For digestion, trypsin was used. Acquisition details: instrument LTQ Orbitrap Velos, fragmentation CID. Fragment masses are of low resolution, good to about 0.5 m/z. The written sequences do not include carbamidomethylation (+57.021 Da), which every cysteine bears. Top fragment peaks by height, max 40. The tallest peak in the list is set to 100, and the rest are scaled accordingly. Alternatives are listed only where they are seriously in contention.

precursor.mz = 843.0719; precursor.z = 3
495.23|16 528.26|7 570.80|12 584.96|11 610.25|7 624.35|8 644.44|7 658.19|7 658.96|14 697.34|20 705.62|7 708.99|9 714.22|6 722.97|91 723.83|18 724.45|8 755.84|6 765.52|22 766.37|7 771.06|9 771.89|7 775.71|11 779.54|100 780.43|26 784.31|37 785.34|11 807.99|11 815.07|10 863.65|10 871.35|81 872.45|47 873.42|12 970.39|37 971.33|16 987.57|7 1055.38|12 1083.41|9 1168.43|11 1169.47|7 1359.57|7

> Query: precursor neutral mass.
2526.194 Da [(m/z − 1.00728) × 3].

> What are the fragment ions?
y4: 495.23
y5: 610.25
y6: 697.34
y7: 784.31
y8: 871.35
y9: 970.39
y10: 1083.41
y12: 1359.57
y17(2+): 987.57
b8: 1055.38
b8(2+): 528.26
b9: 1168.43
b9(2+): 584.96
b10(2+): 658.19
b11(2+): 722.97
b12(2+): 779.54
b14-18(2+): 863.65
y7 iso1: 785.34
y9 iso1: 971.33
b9 iso1: 1169.47

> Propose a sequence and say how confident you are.
1. FYDQLNHHIFELVSSSDANER[Label:13C(6)], probability 99%

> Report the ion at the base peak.
m/z 779.54 is b12(2+): the first 12 residues (FYDQLNHHIFEL), charge 2+.

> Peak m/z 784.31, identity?
Ion y7 is the peak at m/z 784.31: the last 7 residues (SSDANER), charge 1+.

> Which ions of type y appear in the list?
y4, y5, y6, y7, y8, y9, y10, y12 and y17.